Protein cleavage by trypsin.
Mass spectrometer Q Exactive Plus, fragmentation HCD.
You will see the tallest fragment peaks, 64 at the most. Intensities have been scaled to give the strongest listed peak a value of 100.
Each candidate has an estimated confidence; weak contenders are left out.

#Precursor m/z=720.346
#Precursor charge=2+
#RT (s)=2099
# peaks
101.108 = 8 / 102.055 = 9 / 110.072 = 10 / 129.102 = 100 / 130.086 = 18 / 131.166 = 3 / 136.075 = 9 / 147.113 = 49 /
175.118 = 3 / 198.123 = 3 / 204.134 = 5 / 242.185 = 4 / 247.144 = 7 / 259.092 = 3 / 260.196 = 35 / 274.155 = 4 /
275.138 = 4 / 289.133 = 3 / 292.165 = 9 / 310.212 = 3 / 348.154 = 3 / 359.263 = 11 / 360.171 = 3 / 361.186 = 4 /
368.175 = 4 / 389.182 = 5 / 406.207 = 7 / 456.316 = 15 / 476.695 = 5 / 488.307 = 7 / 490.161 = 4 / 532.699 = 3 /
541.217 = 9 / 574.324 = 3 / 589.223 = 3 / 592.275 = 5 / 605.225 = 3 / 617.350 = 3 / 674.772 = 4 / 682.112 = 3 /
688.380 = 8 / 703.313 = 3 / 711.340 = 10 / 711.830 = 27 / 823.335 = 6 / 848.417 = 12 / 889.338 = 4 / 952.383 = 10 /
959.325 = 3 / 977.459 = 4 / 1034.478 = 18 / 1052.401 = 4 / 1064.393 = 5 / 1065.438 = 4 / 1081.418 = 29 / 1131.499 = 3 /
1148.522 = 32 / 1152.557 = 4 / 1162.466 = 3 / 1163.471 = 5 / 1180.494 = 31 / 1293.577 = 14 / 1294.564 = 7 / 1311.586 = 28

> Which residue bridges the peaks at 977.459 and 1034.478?
Here the gap is 57.019, a match for glycine (G) with its residue mass of 57.021.

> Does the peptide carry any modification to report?
Yes (carbamidomethylation on C6).

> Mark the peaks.
147.11: y1 +K | 260.20: y2 +I | 359.26: y3 +V | 488.31: y4 +E | 617.35: y5 +E | 688.38: y6 +A | 848.42: y7 +C[Carbamidomethyl] | 977.46: y8 +E | 1034.48: y9 +G | 1148.52: y10 +N | 1311.59: y11 +Y | 292.17: b2 +KY | 406.21: b3 +N | 592.28: b5 +GE | 823.34: b7 +C[Carbamidomethyl]A | 952.38: b8 +E | 476.70: b8^2+ | 1081.42: b9 +E | 541.22: b9^2+ | 1180.49: b10 +V | 1293.58: b11 +I | 129.10: y1-H2O | 130.09: y1-NH3 | 242.19: y2-H2O | 1131.50: y10-NH3 | 1294.56: y11-NH3 | 274.16: b2-H2O | 275.14: b2-NH3 | 389.18: b3-NH3 | 1064.39: b9-NH3 | 532.70: b9-NH3^2+ | 1163.47: b10-NH3 | 101.11: a1 | 711.34: precursor-H2O^2+ | 711.83: precursor-NH3^2+ | 259.09: internal EE | 490.16: internal EC[Carbamidomethyl]AE | 102.06: Imm-E | 136.08: Imm-Y

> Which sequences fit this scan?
{"KYNGEC[Carbamidomethyl]AEEVIK": "99%"}

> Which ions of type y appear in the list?
y1, y2, y3, y4, y5, y6, y7, y8, y9, y10 and y11.

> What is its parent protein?
Uncharacterized protein (AXG93_698s1190, A0A176VEX3), residues 374 to 385; the same sequence is also encoded elsewhere (other genes: 1).

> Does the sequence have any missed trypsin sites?
Missed after K1; count 1.

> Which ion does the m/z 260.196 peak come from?
m/z 260.196 corresponds to y2, i.e. the last 2 residues (IK), charge 1+.